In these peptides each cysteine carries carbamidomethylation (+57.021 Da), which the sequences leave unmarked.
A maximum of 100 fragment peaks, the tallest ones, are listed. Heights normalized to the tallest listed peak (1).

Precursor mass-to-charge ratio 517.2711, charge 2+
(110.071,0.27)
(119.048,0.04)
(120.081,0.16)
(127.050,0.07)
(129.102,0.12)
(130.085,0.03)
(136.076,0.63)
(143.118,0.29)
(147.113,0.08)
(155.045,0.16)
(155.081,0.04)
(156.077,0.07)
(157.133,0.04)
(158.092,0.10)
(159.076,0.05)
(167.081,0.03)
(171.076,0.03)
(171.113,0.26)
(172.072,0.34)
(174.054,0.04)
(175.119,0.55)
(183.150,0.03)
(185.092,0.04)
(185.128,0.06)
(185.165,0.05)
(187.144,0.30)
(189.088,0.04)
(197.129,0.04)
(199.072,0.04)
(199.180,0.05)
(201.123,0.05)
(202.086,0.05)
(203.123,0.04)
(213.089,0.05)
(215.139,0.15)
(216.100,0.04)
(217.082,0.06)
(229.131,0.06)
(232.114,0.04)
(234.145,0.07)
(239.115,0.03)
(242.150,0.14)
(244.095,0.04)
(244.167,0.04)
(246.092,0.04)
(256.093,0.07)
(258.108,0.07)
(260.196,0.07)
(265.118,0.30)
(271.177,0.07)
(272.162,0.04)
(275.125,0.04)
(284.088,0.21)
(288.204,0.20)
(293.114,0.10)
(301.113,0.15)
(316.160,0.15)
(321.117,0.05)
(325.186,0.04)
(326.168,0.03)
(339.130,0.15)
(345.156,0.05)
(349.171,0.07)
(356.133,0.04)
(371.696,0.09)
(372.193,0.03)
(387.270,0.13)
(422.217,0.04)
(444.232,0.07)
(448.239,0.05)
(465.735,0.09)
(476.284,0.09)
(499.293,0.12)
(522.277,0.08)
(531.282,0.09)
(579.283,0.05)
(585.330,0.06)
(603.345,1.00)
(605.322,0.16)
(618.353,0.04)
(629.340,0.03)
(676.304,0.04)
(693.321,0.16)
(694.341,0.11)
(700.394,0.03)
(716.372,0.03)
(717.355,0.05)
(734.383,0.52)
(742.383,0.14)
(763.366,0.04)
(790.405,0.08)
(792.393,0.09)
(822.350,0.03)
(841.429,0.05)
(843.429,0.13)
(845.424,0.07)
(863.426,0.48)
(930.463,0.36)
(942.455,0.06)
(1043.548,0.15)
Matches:
  GLAVNMVDSK (99%)
Modified residues: none; Chemical formula: C43H76N12O15S; Theoretical neutral mass: 1032.5274 Da; Measured neutral mass: 1032.528 Da; Residues the ladder does not order: G1-L2
Fragment ions: y1-18 129.102, y1-17 130.085, a2 143.118, y1 147.113, b2 171.113, y2 234.145, b3 242.150, y3 349.171, y4 448.239, y5 579.283, y6 693.321, y7 792.393, y8-18 845.424, y8 863.426
Looks chimeric with: GNEMSEVLR, charge 2, m/z 517.75; its peaks: b2 172.072, y1 175.119, y2 288.204, b3 301.113, y3 387.270, y5 603.345, y6 734.383

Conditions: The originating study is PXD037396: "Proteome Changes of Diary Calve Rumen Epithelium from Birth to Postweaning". Taxon: Bos taurus. The sample: strain: Holstein; material: rumen epithelium. Proteolysis: trypsin. Fragmentation was carried out by HCD, with Q Exactive HF as the instrument.